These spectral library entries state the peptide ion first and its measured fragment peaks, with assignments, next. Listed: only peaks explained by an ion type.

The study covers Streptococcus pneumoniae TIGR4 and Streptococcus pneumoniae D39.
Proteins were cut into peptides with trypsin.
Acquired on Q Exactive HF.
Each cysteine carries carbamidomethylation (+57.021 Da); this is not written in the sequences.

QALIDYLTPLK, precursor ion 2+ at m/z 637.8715
101.071 : 6.6 (a(1)),
129.102 : 15.0 (y(1)-H2O),
130.086 : 12.1 (y(1)-NH3),
136.075 : 8.1 (Imm-Y),
147.113 : 29.6 (y(1)),
172.109 : 21.1 (a(2)),
182.092 : 27.1 (b(2)-H2O),
200.103 : 23.5 (b(2)),
211.144 : 12.2 (int. PL),
260.196 : 9.3 (y(2)),
295.175 : 14.6 (b(3)-H2O),
296.161 : 13.3 (b(3)-NH3),
313.187 : 24.2 (b(3)),
339.238 : 4.6 (y(3)-H2O),
342.202 : 10.7 (int. LID),
357.249 : 100.0 (y(3)),
392.180 : 11.7 (int. IDY),
408.262 : 4.1 (b(4)-H2O),
458.302 : 23.1 (y(4)),
493.232 : 9.6 (int. DYLT),
523.288 : 15.8 (b(5)-H2O),
524.277 : 10.1 (b(5)-NH3),
571.383 : 4.9 (y(5)),
628.865 : 6.7 (precursor-H2O++),
686.345 : 11.4 (b(6)-H2O),
734.447 : 15.7 (y(6)),
799.431 : 7.0 (b(7)-H2O),
849.473 : 28.2 (y(7)),
1075.640 : 6.1 (y(9))
ID confidence: 99%

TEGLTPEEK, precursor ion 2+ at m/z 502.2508
70.065 : 4.4 (Imm-P),
74.061 : 19.1 (a(1)),
86.097 : 21.3 (Imm-L/I),
102.056 : 6.0 (Imm-E),
129.102 : 26.5 (y(1)-H2O),
130.086 : 13.2 (y(1)-NH3),
143.118 : 7.0 (int. GL-CO),
147.114 : 15.9 (y(1)),
159.077 : 5.0 (int. EG-CO),
171.114 : 8.0 (int. GL),
187.072 : 6.3 (int. EG),
199.108 : 5.7 (int. TP),
203.102 : 100.0 (a(2)),
213.089 : 3.8 (b(2)-H2O),
215.138 : 4.1 (int. LT),
227.101 : 15.1 (int. PE),
231.096 : 42.3 (b(2)),
258.145 : 19.3 (y(2)-H2O),
270.111 : 4.9 (b(3)-H2O),
276.154 : 24.2 (y(2)),
288.117 : 17.0 (b(3)),
383.191 : 6.2 (b(4)-H2O),
387.185 : 8.4 (y(3)-H2O),
405.196 : 5.2 (y(3)),
603.302 : 15.8 (y(5)),
773.397 : 18.4 (y(7))
ID confidence: 99%

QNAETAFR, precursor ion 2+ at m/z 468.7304
84.045 : 41.4 (Imm-E-H2O),
101.071 : 18.5 (a(1)),
120.081 : 51.6 (Imm-F),
158.092 : 27.4 (y(1)-NH3),
175.119 : 55.1 (y(1)),
225.097 : 49.6 (b(2)-H2O),
226.085 : 40.9 (b(2)-NH3),
297.122 : 25.1 (b(3)-NH3),
322.186 : 38.6 (y(2)),
393.225 : 58.0 (y(3)),
459.722 : 49.7 (precursor-H2O++),
494.268 : 100.0 (y(4)),
623.321 : 22.2 (y(5)),
694.350 : 31.8 (y(6))
ID confidence: 99%